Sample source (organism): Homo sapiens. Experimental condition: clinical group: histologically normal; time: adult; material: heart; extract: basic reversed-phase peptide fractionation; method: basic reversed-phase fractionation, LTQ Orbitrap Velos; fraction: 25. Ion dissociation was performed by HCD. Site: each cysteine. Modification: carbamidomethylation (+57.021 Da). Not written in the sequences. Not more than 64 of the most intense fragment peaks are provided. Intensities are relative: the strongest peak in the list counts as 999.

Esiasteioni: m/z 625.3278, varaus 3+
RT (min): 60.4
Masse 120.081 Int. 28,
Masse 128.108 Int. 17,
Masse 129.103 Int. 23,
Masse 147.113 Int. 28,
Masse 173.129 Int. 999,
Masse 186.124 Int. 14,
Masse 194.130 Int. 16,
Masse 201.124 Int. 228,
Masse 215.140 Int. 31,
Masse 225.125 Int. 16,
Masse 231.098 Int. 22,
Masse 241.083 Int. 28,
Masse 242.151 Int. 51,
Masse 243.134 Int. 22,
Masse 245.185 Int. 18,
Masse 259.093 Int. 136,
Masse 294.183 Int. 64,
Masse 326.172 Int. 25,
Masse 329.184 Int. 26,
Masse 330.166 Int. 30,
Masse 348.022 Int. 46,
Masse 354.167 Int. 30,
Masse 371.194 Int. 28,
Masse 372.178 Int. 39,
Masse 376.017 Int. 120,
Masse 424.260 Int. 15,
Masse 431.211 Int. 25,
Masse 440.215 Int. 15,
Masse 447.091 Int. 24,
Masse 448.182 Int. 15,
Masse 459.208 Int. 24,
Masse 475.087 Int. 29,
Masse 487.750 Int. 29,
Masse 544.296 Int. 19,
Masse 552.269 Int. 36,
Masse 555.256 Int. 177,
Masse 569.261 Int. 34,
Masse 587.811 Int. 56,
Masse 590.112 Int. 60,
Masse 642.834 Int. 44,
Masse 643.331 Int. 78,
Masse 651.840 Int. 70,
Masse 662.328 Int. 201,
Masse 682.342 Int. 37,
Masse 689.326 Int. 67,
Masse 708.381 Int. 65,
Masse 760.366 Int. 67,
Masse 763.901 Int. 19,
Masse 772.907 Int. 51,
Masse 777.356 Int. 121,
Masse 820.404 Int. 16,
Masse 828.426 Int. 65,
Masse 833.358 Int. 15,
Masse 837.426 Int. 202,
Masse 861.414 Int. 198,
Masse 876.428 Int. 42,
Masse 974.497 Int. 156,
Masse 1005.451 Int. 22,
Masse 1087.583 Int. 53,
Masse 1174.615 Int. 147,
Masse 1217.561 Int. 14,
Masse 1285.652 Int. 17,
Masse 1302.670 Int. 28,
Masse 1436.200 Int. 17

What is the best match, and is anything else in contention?
* SIEEIQSLITAHEQ[+0.9840]FK, confident

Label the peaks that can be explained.
147.11 (y_1), 294.18 (y_2), 552.27 (y_4), 689.33 (y_5), 760.37 (y_6), 861.41 (y_7), 431.21 (y_7^2), 974.50 (y_8), 487.75 (y_8^2), 1087.58 (y_9), 544.30 (y_9^2), 1174.62 (y_10), 587.81 (y_10^2), 1302.67 (y_11), 651.84 (y_11^2), 708.38 (y_12^2), 772.91 (y_13^2), 837.43 (y_14^2), 201.12 (b_2), 330.17 (b_3), 459.21 (b_4), 129.10 (y_1-18), 1285.65 (y_11-17), 642.83 (y_11-18^2), 643.33 (y_11-17^2), 763.90 (y_13-18^2), 828.43 (y_14-18^2), 682.34 (b_6-18), 173.13 (a_2), 215.14 (IT internal), 225.13 (IE-18 internal), 231.10 (EE-28 internal), 241.08 (EE-18 internal), 242.15 (IQ internal), 243.13 (IE internal), 259.09 (EE internal), 329.18 (IQS internal), 354.17 (IEE-18 internal), 371.19 (EIQ internal), 372.18 (IEE internal), 120.08 (Imm-F)

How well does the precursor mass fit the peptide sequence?
That is an error of +7.8 ppm, since the calculated m/z is 625.3229.

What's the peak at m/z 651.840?
The annotation at m/z 651.840 is y_11^2, which stands for the last 11 residues (QSLITAHEQFK), charge 2+.

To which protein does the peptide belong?
Alpha-actinin-2 (ACTN2, P35609), residues 547 to 562.

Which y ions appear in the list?
y1, y2, y4, y5, y6, y7, y8, y9, y10, y11, y12, y13 and y14.